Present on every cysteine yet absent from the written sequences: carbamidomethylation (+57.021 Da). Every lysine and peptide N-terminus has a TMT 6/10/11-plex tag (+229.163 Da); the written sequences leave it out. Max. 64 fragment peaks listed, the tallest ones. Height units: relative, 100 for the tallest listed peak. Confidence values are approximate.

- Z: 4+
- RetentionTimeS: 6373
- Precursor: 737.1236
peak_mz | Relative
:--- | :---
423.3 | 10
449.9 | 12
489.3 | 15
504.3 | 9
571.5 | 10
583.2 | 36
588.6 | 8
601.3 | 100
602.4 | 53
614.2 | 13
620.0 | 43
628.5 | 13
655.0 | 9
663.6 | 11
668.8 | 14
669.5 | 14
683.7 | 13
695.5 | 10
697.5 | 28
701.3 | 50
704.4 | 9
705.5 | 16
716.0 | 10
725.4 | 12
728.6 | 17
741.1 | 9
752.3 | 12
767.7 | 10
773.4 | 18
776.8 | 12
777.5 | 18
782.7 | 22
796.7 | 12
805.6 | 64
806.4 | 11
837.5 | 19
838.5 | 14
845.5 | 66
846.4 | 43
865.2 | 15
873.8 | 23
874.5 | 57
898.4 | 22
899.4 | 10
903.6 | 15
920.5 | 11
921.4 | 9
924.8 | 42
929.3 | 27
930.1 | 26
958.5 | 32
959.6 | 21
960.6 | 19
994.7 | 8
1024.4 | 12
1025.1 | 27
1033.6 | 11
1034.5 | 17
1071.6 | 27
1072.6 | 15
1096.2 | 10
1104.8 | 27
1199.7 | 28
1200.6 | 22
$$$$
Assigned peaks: 504.3 (y4), 601.3 (y5), 898.4 (y7), 805.6 (y14^2+), 873.8 (y15^2+), 583.2 (y15^3+), 994.7 (y17^2+), 701.3 (y18^3+), 489.3 (b3), 845.5 (b6), 958.5 (b7), 1071.6 (b8), 1199.7 (b9), 668.8 (b10^2+), 697.5 (b11^2+), 741.1 (b12^2+), 1024.4 (b17^2+), 1104.8 (b18^2+), 924.8 (b23^3+), 846.4 (b6 iso1), 899.4 (y7 iso1), 959.6 (b7 iso1), 1072.6 (b8 iso1), 1200.6 (b9 iso1)
Likeliest peptide: TGTLQDLIQHGSPINNECHPSLER
Conf.: secure
Other contenders: none found
Mods: only the fixed ones; Precursor mass error: -0.4 ppm; Protein match: Protein TASOR 2 (TASOR2, Q5VWN6); Residues: 1014-1037; Taxon: Homo sapiens; Order not fixed by the main ion series: T1-T3, L4-D6, P13-E17, S21-E23

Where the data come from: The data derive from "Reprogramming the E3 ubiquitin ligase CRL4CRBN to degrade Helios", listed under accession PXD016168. The origin of the sample is Homo sapiens. Sample conditions: run type: fraction series; strain: Jurkat; material: cells; health: T-cell acute lymphoblastic leukemia cell line; time: 4 hours; tmt channels: vehicle (DMSO) x3, ALV1 1 µM, ALV2 1 µM; fraction: 1. Digestion: trypsin. Fragment spectra were generated by CID and measured on Orbitrap Fusion Lumos. Low-resolution MS/MS; allow 0.5 m/z on fragment masses.